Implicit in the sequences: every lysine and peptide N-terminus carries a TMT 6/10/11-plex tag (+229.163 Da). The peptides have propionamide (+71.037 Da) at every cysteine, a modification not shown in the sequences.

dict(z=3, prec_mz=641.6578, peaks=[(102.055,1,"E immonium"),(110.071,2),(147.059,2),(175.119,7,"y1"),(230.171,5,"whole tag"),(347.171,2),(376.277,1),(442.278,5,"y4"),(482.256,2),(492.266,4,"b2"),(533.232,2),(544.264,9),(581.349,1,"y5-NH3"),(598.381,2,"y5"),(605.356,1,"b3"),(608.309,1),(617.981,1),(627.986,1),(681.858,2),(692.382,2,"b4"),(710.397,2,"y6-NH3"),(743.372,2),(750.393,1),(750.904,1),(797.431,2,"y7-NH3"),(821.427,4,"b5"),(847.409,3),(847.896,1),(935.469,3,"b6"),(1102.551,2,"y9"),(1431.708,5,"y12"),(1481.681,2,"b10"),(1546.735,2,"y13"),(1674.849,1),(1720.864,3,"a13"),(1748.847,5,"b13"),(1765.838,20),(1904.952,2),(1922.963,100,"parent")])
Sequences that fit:
1. FDLSENCSERPGLR 99%
Elemental formula: C78[13C]4H132N23[15N]O27S | Precursor error: -0.2 ppm | Cleavages seen: 9 of 13 | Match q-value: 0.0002 | Protein: Dynactin subunit 1 (Dctn1, O08788) | Species: Mus musculus | Order taken from the database: C7-E9, P11-L13

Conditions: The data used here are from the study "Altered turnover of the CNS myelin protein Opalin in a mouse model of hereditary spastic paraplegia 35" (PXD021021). Species: Mus musculus. The sample: material: brain myelin; mixed conditions: wild type and FA2H knockout at 6, 13 and 17 months. Digestion of the proteins employed trypsin. Tandem mass spectra were obtained on LTQ Orbitrap Velos. The software merged each recognised isotope cluster into one peak at charge 1.